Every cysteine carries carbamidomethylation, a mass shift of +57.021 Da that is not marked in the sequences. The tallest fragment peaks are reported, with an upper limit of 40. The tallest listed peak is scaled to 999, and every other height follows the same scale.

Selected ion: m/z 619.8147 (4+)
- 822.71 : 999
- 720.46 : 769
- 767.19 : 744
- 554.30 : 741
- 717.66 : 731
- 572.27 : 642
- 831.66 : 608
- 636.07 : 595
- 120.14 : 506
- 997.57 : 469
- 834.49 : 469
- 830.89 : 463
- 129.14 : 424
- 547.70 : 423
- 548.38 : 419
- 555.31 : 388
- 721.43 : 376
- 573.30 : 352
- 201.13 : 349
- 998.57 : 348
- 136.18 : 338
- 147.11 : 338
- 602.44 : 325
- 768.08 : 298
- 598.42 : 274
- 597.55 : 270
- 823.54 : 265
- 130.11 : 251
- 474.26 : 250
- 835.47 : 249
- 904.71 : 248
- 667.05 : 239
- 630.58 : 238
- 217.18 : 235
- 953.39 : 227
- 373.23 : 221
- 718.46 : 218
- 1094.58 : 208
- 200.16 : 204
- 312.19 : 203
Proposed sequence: QEAENPFQVTCDKDKIEIALK
How sure: almost certain
Elemental formula: C107H174N28O37S
Monoisotopic mass: 2475.2315 Da
Cleavages seen: 7 of 20
Neutral mass: 2475.230 Da
Order not fixed by the main ion series: Q1-N5, C11-L20
Assigned peaks: 147.11: y1; 667.05: y11^2; 717.66: y12^2; 767.19: y13^2; 830.89: y14^2; 904.71: y15^2; 953.39: y16^2; 636.07: y16^3; 572.27: b5; 129.14: y1-H2O; 312.19: b3-NH3; 554.30: y14^3 or b5-H2O; 597.55: y15-H2O^3 or b15^3; 120.14: immonium F

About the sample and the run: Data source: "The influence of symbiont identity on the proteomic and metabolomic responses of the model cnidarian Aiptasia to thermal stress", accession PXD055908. The sample comes from Exaiptasia diaphana. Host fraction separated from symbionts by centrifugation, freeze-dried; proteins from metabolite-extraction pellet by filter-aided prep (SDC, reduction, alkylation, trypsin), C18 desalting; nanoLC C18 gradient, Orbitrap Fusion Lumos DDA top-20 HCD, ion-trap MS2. Sample details: material: host tissue fraction (symbionts removed). Digestion protease: trypsin. Data were collected with HCD fragmentation on Orbitrap Fusion Lumos. Fragments were measured at unit resolution, so match them within 0.5 m/z.